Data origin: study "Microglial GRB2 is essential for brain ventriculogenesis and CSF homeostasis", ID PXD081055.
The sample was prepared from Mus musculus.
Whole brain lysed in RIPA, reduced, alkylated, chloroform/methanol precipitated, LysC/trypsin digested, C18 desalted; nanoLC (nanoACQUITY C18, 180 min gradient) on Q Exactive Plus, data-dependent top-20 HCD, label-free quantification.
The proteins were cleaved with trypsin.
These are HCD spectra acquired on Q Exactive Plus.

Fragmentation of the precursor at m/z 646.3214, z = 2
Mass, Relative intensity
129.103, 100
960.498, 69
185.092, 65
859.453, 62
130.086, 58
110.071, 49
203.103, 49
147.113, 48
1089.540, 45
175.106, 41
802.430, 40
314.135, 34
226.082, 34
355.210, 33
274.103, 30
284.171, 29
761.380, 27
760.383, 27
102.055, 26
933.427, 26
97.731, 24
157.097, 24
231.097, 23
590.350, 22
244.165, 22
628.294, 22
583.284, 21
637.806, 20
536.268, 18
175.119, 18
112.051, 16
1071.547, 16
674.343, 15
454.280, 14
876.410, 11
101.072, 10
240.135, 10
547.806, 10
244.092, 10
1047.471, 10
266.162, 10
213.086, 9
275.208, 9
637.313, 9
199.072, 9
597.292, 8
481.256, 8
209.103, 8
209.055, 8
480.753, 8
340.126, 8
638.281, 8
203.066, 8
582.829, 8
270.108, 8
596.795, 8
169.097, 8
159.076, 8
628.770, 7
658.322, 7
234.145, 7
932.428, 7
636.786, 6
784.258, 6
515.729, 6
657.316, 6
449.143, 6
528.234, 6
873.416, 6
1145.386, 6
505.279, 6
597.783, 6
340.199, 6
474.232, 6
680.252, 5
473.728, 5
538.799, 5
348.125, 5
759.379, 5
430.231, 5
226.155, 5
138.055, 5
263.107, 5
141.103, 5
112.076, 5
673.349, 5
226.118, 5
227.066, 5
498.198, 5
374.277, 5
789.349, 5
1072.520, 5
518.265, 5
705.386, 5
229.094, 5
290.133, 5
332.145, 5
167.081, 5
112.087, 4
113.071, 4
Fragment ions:
147.11  y1
275.21  y2
374.28  y3
590.35  y5
705.39  y6
802.43  y7
859.45  y8
430.23  y8 2+
960.50  y9
480.75  y9 2+
1089.54  y10
203.10  b2
332.15  b3
129.10  y1-H2O
130.09  y1-NH3
1072.52  y10-NH3
536.27  y10-H2O 2+
185.09  b2-H2O
314.14  b3-H2O
175.11  a2
637.31  precursor-H2O 2+
637.81  precursor-NH3 2+
270.11  internal-GPD
102.06  immonium E
481.26  y9 2+ 13C
Sequences that fit:
1) TTETGPDSEVKK, very strong
Modified residues: none | Molecular formula: C53H90N14O23 | Monoisotopic mass: 1290.6303 Da | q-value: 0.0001 | Protein: Band 4.1-like protein 1 (Epb41l1, Q9Z2H5) | Protein positions: 2-13 | Taxon: Mus musculus | Observed mass: 1290.628 Da | Residues the ladder does not order: S8-E9